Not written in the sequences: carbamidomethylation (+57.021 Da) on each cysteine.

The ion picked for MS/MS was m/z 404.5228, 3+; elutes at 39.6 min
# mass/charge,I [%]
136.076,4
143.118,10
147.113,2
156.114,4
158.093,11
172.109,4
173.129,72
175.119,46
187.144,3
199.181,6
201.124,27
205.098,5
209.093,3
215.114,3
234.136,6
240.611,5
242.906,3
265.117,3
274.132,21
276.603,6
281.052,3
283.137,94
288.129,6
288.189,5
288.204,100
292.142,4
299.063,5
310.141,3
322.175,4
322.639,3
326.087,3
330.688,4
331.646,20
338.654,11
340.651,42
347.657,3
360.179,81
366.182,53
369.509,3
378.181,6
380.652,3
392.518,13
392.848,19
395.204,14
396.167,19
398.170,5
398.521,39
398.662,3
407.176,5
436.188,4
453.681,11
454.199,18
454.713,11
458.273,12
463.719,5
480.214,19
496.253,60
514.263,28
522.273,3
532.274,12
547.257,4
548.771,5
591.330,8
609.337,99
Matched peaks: y1-NH3 158.093; y1 175.119; y2 288.204; y5-NH3 2+ 322.175; y5 2+ 330.688; b6-H2O 2+ 331.646; b6 2+ 340.651; y9 3+ 366.182; b7-H2O 2+ 396.167; y6-H2O 2+ 398.170; prec-H2O 3+ 398.521; y6-NH3 2+ 398.662; y6 2+ 407.176; b8-H2O 2+ 453.681; y7-H2O 2+ 454.713; y7 2+ 463.719; y4-H2O 514.263; y4 532.274; y9 2+ 548.771
Possible peptides:
1) DGIIDKEDLR and a calcium ion in place of two protons (+37.947 Da), position not fixed by the fragments 90%

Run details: The biological source of the sample is Mus musculus. Enzyme: trypsin. Tandem mass spectra were obtained on Q Exactive.